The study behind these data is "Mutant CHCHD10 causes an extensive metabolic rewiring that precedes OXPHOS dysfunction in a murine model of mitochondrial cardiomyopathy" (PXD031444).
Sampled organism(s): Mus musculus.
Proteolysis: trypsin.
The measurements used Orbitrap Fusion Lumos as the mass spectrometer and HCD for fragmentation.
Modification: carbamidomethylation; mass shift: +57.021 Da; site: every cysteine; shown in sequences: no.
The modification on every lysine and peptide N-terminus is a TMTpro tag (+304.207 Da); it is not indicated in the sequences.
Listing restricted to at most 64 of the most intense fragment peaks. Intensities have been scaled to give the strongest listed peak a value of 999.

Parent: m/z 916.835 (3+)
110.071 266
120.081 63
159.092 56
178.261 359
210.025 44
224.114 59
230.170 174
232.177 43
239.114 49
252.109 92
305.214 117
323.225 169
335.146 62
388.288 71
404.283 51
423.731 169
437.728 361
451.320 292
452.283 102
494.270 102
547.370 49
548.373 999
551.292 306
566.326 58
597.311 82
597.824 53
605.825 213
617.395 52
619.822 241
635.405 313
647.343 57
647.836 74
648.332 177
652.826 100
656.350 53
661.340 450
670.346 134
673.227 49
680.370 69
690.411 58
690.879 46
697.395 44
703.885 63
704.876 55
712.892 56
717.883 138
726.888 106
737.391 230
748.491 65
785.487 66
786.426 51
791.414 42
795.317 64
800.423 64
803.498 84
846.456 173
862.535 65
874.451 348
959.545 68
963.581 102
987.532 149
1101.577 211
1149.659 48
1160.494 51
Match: FNGGGHINHTIFWTNLSPK
Assignment confidence: almost certain
Chemical formula: C115[13C]14H192N30[15N]4O32
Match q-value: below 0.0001
Protein's organism: Mus musculus
Neutral mass: 2747.483 Da
Stretches of unproven order: none
Peak assignments: y1 at 451.320, y2 at 548.373, y3 at 635.405, y4 at 748.491, y5 at 862.535, y6 at 963.581, y7 at 1149.659, b1 at 452.283, b2 at 566.326, b4 at 680.370, b5 at 737.391, b6 at 874.451, b6++ at 437.728, b7 at 987.532, b7++ at 494.270, b8 at 1101.577, b8++ at 551.292, b9++ at 619.822, b10++ at 670.346, b11++ at 726.888, b12++ at 800.423, y3-H2O at 617.395, b10-H2O++ at 661.340, b11-H2O++ at 717.883, b12-H2O++ at 791.414, a6 at 846.456, a7 at 959.545, internal-NH-CO at 224.114, internal-HT at 239.114, internal-NH at 252.109, H immonium at 110.071, F immonium at 120.081, W immonium at 159.092, whole tag at 305.214